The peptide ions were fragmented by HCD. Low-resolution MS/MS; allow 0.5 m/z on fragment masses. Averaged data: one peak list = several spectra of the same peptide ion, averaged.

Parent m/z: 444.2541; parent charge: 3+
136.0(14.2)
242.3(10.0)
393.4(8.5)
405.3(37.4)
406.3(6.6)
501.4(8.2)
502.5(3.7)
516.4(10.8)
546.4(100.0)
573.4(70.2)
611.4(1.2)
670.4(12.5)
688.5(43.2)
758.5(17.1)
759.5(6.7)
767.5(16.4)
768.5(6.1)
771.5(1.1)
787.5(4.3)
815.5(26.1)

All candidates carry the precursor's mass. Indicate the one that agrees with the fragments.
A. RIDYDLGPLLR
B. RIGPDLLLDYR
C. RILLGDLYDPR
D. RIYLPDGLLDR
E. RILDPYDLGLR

Option D. b and y ions matched to peaks: 1 for A, 2 for B, 1 for C, 8 for D and 3 for E.

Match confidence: 99%
Identified fragments: a2 (242.3), y7²⁺ (393.4), a3 (405.3), y4 (516.4), b4 (546.4), y5 (573.4), y6-H2O (670.4), y6 (688.5), b6 (758.5), b6 M+1 (759.5), y7-H2O (767.5), a7 (787.5), b7 (815.5)